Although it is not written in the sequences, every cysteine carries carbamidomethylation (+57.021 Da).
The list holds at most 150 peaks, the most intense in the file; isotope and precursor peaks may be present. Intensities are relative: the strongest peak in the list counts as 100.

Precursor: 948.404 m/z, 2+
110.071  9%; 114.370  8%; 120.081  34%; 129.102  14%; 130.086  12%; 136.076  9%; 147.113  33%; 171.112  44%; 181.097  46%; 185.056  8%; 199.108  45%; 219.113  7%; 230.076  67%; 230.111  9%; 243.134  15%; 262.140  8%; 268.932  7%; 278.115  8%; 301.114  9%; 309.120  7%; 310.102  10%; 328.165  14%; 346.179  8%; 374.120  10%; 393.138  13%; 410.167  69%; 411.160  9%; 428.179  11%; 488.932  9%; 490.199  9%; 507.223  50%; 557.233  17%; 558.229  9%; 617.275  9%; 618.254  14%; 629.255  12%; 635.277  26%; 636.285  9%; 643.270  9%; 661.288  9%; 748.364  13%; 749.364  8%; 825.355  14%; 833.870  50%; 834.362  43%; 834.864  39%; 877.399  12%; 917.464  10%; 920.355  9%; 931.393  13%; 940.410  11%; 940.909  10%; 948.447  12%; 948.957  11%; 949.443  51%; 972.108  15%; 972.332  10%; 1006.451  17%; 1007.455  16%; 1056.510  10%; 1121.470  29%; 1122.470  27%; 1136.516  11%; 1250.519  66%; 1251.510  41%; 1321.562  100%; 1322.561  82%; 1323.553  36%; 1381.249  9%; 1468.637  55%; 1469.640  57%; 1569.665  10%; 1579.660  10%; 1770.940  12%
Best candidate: DNPTFAEDEELQNMDK, probability 0.99
PTMs: none; Explained intensity: 74%; Cleavages seen: 13 of 15; Order not shown by the fragments: D1-N2, N13-M14
Ion assignments:
mz,ion
120.081,imm(F)
129.102,y1-H2O
130.086,y1-NH3
147.113,y1
171.112,internal PT-CO
181.097,internal PT-H2O
199.108,internal PT
219.113,internal FA
230.076,b2
243.134,internal EL
262.140,y2
309.120,b3-H2O
310.102,b3-NH3
328.165,internal PTF-H2O
346.179,internal PTF
374.120,internal EDE
410.167,b4-H2O
428.179,b4
490.199,y4-NH3
507.223,y4
557.233,b5-H2O
558.229,b5-NH3
617.275,y5-H2O
618.254,y5-NH3
629.255,b6-NH3
635.277,y5
636.285,y5 iso1
661.288,y11^2+
748.364,y6
749.364,y6 iso1
825.355,y14-NH3^2+
833.870,y14^2+
877.399,y7
1006.451,y8
1007.455,y8 iso1
1121.470,y9
1122.470,y9 iso1
1250.519,y10
1321.562,y11
1322.561,y11 iso1
1323.553,y11 iso2
1468.637,y12
1469.640,y12 iso1
1569.665,y13

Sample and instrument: Sample species: Homo sapiens. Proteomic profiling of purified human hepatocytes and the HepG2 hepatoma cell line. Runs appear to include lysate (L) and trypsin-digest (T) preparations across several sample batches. Conditions of this sample: method: Q Exactive, LC-MS/MS. Fragmented using HCD.